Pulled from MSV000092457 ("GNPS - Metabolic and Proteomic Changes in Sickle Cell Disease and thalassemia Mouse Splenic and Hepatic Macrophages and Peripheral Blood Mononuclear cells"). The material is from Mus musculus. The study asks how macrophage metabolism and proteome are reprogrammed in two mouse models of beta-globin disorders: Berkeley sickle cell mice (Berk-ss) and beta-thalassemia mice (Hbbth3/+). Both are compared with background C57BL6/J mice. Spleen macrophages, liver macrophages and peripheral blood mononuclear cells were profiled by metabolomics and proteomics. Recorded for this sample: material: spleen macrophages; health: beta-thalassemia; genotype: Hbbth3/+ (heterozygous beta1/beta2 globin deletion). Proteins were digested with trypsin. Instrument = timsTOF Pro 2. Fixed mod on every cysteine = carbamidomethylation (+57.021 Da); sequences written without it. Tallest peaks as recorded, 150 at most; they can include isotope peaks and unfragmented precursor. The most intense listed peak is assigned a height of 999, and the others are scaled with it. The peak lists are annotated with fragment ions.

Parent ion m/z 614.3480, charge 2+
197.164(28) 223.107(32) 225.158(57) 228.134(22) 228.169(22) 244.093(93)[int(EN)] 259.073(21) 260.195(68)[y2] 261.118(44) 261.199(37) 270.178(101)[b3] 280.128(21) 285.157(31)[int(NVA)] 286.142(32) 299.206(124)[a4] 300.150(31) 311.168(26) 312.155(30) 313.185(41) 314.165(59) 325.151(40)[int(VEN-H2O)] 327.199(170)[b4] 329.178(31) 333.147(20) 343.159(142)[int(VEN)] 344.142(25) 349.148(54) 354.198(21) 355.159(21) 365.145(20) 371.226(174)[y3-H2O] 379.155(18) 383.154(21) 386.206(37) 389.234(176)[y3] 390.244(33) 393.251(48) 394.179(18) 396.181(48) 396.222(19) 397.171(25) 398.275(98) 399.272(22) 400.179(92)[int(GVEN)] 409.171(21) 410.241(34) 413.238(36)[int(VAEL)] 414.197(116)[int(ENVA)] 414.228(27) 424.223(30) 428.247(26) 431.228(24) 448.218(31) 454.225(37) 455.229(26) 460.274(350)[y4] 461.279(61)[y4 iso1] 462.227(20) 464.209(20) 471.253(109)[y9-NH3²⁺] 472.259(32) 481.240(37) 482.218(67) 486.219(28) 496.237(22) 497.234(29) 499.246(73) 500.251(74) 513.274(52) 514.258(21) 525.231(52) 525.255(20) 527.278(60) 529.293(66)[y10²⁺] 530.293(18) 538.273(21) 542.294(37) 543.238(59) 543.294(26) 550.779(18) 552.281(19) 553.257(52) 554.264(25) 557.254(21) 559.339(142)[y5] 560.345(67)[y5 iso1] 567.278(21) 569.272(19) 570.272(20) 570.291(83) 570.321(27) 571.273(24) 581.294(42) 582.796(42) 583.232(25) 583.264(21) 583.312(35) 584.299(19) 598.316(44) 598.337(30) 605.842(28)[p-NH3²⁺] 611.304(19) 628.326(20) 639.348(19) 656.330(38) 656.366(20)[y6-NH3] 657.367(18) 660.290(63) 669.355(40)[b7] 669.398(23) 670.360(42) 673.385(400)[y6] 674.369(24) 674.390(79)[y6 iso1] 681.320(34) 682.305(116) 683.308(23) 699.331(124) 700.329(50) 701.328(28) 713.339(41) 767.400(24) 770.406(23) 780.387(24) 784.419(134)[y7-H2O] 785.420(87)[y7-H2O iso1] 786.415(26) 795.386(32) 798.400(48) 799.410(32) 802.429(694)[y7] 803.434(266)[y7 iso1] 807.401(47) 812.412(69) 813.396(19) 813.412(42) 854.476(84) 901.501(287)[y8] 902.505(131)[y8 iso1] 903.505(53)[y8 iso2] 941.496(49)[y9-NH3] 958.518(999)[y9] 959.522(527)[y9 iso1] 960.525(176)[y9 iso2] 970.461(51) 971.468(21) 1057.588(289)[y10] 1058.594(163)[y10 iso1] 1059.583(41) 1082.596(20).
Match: GIVGVENVAELK 0.99
Modifications: none
Formula: C54H94N14O18
Calculated monoisotopic mass: 1226.6871 Da
Error: -4.6 ppm
Matched intensity: 62%
Organism: Mus musculus
Stretches of unproven order: G1-I2, L11-K12